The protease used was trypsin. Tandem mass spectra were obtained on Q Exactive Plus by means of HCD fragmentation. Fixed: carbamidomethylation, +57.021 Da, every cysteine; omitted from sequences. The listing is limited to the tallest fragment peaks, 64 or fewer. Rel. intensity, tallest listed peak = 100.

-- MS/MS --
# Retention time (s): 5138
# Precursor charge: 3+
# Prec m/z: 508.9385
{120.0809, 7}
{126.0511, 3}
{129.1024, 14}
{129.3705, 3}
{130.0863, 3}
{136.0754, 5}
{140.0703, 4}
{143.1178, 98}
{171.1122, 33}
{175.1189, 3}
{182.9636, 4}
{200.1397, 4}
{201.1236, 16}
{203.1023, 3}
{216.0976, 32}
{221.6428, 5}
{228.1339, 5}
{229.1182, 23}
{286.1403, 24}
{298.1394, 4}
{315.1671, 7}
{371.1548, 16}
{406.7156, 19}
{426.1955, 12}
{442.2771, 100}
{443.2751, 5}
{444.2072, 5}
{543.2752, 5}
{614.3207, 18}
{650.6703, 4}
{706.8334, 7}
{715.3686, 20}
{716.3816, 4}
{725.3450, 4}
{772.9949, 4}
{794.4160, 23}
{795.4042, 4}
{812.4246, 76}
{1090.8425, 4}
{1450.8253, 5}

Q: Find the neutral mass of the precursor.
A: That works out to 1523.794 Da: (m/z − 1.00728) × 3.

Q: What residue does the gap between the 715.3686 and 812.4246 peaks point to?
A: The gap equals 97.0560 and corresponds to proline (P), which has a residue mass of 97.0528.

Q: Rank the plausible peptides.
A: GIDLSQVPTGDPLGR
Reliability: 0.99

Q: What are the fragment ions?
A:
  442.28 y4
  143.12 a2
  812.42 y8
  171.11 b2
  216.10 int. SQ
  286.14 b3
  794.42 y8-H2O
  229.12 int. ID
  715.37 y7
  406.72 y8++
  614.32 b6
  201.12 int. LS
  371.15 int. PTGD
  315.17 int. SQV
  228.13 int. QV
  221.64 y4++
  444.21 int. DLSQ
  795.40 y8-NH3
  200.14 int. QV-CO
  175.12 y1

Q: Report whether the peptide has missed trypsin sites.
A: None.